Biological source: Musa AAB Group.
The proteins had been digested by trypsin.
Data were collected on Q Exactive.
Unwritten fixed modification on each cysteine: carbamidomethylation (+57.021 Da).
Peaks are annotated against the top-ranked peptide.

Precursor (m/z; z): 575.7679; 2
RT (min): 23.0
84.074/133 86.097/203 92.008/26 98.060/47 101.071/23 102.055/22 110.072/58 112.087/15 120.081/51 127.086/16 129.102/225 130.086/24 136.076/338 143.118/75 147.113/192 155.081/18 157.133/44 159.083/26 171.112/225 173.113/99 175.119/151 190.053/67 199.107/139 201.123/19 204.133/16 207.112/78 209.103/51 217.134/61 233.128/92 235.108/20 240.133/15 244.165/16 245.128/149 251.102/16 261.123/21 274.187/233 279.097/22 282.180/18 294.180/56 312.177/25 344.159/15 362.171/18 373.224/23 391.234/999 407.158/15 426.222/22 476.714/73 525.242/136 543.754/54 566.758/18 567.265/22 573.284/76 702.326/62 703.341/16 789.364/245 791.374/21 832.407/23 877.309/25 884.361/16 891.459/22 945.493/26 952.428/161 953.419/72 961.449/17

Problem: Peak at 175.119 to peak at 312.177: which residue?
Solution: Between the peaks lies a gap of 137.058, matching histidine (H), for which the residue mass is 137.059.

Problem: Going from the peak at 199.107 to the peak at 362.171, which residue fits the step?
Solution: The match is tyrosine (Y): gap 163.064, residue mass 163.063.

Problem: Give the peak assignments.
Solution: y(1) +R at 175.119 | y(2) +H at 312.177 | y(3) +N at 426.222 | y(4) +F at 573.284 | y(5) +E at 702.326 | y(6) +S at 789.364 | y(7) +Y at 952.428 | y(7)²⁺ at 476.714 | y(8)²⁺ +P at 525.242 | b(2) +TP at 199.107 | b(3) +Y at 362.171 | b(3)-H2O at 344.159 | a(2) at 171.112 | p-H2O²⁺ at 566.758 | immonium E at 102.055 | immonium H at 110.072 | immonium R-NH3 at 112.087 | immonium F at 120.081 | immonium Y at 136.076

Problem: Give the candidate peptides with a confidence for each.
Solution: TPYSEFNHR, secure

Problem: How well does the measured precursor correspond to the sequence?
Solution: The m/z calculates to 575.7674, so the error is +0.8 ppm.

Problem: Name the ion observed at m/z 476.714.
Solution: m/z 476.714 is y(7)²⁺: the last 7 residues (YSEFNHR), charge 2+.

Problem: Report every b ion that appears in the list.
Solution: b2 and b3.